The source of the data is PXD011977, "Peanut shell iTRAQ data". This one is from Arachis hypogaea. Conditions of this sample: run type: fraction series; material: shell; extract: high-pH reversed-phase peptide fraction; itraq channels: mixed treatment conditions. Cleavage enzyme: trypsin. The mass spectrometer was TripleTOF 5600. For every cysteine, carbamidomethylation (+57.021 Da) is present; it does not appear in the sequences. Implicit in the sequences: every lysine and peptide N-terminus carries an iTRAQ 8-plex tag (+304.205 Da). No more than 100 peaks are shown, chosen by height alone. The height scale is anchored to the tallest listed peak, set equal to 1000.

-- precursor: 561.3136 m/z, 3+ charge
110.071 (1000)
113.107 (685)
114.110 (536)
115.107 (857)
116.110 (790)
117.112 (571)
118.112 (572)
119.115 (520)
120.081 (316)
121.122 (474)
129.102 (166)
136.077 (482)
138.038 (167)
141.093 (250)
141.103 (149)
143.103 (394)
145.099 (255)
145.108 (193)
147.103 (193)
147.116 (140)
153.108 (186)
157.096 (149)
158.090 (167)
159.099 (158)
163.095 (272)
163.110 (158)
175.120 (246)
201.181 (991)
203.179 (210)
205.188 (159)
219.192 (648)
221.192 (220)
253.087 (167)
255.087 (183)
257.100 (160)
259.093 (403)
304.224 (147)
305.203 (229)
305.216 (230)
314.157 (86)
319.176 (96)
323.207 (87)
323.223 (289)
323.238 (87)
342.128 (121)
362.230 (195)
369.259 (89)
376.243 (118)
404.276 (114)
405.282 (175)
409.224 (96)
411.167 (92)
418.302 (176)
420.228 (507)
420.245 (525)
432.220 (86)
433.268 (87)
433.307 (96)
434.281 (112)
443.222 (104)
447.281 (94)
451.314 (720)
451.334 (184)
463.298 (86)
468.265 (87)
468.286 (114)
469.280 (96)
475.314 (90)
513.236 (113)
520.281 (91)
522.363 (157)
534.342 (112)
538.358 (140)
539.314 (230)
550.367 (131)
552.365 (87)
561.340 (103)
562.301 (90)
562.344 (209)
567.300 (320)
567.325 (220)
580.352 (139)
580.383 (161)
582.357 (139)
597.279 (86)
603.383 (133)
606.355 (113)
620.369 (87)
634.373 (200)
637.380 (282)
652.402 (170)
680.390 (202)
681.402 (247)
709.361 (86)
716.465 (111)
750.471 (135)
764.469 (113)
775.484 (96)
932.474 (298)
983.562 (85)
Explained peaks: 451.314 y1+, 580.352 y2+, 637.380 y3+, 750.471 y4+, 420.245 b1+, 567.300 b2+, 680.390 b3+, 409.224 b4++, 932.474 b5+, 433.307 y1-H2O+, 562.344 y2-H2O+, 539.314 a2+, 652.402 a3+, 110.071 immonium H, 113.107 tag reporter, 114.110 tag reporter, 115.107 tag reporter, 116.110 tag reporter, 117.112 tag reporter, 118.112 tag reporter, 119.115 tag reporter, 121.122 tag reporter
Rank 1: DFIHDIGEK [firm]
Modified residues: only the fixed ones | Chemical formula: C62[13C]14H120N18[15N]2O22 | Explained intensity: 40% | Cleavages seen: 8 of 8 | Observed mass: 1680.919 Da | Stretches of unproven order: none